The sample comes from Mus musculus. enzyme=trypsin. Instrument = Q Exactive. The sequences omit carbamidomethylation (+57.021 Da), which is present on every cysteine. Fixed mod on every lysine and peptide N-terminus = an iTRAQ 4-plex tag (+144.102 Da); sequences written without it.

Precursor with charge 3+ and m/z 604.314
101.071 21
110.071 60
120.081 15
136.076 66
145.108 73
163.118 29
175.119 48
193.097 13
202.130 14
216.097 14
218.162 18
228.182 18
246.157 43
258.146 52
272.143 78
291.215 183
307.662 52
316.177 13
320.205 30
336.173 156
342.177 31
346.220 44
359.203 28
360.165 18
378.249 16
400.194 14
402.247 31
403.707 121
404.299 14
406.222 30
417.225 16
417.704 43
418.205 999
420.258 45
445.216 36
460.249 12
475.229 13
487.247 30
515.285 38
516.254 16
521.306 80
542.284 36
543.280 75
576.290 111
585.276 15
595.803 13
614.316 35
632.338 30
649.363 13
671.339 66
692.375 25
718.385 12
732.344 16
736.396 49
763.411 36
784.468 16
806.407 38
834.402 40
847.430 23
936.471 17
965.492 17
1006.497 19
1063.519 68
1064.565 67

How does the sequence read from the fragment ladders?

The precursor ion at m/z 604.314 carries charge 3+, so its neutral mass is 1809.920 Da.

y series, C-terminal residue first, counted from water plus a proton (19.018):
y1 291.215: +272.197 = K(+144.10)
y2 420.258: +129.043 = E
y3 521.306: +101.048 = T
y4 649.363: +128.057 = Q
y5 736.396: +87.033 = S
Delta (MH+ - last y): 1074.53 = a stretch of undetermined residues

We read the b series from the N-terminus, starting from a proton (1.007):
b2 406.222: +405.215 = a mass that would fit F + N, after taking off the terminal +144.10
b3 543.280: +137.058 = H
b4 614.316: +71.036 = A
b5 671.339: +57.023 = G
b6 834.402: +163.063 = Y

Given the precursor mass, the b ion at 834.402 and the y ion at 736.396 break bonds that are 241.14 apart: a mass that would fit L/I + Q

That gives [gap 405.215]HAGY[gap 241.14]SQTEK; these steps do not settle the rest.

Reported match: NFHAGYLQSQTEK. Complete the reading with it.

405.215 Da is (+144.10)-NF, whose residues add up to 405.213.
241.14 Da is LQ, whose residues add up to 241.143.
The peptide's calculated mass is 1809.925 Da.

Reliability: secure
Peak labels: 101.071: immonium Q; 110.071: immonium H; 120.081: immonium F; 136.076: immonium Y; 145.108: tag ion; 272.143: b3++; 291.215: y1; 307.662: b4++; 316.177: y4-H2O++; 336.173: b5++; 402.247: y2-H2O; 406.222: b2; 417.704: b6++; 420.258: y2; 515.285: a3; 521.306: y3; 543.280: b3; 614.316: b4; 632.338: y4-NH3; 649.363: y4; 671.339: b5; 718.385: y5-H2O; 736.396: y5; 806.407: a6; 834.402: b6; 847.430: y6-NH3